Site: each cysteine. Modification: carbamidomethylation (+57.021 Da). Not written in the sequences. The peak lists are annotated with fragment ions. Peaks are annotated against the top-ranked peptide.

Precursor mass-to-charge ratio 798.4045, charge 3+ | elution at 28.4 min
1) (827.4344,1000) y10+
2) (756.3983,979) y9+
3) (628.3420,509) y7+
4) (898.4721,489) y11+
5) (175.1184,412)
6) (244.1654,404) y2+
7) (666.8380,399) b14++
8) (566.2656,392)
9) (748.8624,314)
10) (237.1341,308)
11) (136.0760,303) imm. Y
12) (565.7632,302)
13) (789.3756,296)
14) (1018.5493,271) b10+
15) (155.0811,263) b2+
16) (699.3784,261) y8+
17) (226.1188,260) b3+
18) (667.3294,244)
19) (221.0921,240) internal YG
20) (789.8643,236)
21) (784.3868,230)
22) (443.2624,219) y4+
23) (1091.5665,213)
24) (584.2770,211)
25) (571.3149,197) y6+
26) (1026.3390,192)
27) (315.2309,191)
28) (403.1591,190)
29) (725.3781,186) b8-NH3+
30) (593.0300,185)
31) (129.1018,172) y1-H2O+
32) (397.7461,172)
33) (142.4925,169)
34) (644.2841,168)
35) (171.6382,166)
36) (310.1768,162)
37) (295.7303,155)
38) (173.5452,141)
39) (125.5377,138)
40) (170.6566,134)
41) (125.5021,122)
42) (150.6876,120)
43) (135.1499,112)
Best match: GPAPHKPGLYGAEGYAAGAGGAQAPK [highly likely]
PTMs: none | Formula: C107H161N31O32 | Theoretical neutral mass: 2392.1924 Da | Matched intensity: 52% | Backbone bonds with an ion: 12 of 25 | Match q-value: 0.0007 | Neutral mass: 2392.192 Da

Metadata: Proteolysis was carried out with trypsin. The spectra were recorded on Orbitrap Fusion.